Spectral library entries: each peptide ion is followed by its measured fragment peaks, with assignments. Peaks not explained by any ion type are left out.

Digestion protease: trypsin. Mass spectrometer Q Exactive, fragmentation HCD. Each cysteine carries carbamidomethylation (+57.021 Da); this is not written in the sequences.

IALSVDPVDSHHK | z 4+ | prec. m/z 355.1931
110.072 [0.812] immonium H
129.103 [1.000] y1-18
130.087 [0.525] y1-17
147.113 [0.623] y1
157.134 [0.389] a2
185.129 [0.619] b2
254.149 [0.235] int. ALS-18
254.634 [0.111] y4(2+)
266.162 [0.215] y2-18
272.159 [0.135] int. ALS
273.809 [0.147] y7(3+)
284.172 [0.346] y2
298.214 [0.160] b3
312.155 [0.167] int. VDP
340.125 [0.124] int. DSH
367.235 [0.357] b4-18
371.231 [0.110] int. ALSV
385.247 [0.182] b4
401.206 [0.143] y7-18(2+)
410.209 [0.533] y7(2+)
605.284 [0.113] y5-18
623.291 [0.454] y5
722.360 [0.255] y6
Assignment confidence: 99%

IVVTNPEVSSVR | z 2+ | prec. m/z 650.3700
102.055 [0.125] immonium E
175.120 [0.160] y1
183.113 [0.099] int. VT-18
185.165 [0.778] a2
201.124 [0.165] int. VT
213.160 [0.889] b2
216.099 [0.078] int. TN
297.157 [0.066] int. VTN-18
312.229 [0.146] b3
315.167 [0.062] int. VTN
387.216 [0.153] y7(2+)
448.255 [0.069] y4
547.317 [0.095] y5
641.850 [0.062] parent-17(2+)
642.348 [0.069] parent-17(2+) isotope
676.372 [0.062] y6
773.417 [1.000] y7
887.464 [0.364] y8
988.509 [0.498] y9
1087.578 [0.533] y10
Assignment confidence: 99%

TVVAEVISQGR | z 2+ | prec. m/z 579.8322
101.072 [0.152] immonium Q
102.056 [0.121] immonium E
173.129 [1.000] a2
175.119 [0.167] y1
183.113 [0.126] b2-18
201.124 [0.860] b2
300.155 [0.152] int. VAE
300.191 [0.195] b3
447.229 [0.258] y4
560.316 [0.361] y5
659.386 [0.285] y6
788.426 [0.294] y7
859.464 [0.534] y8
958.533 [0.463] y9
Assignment confidence: 99%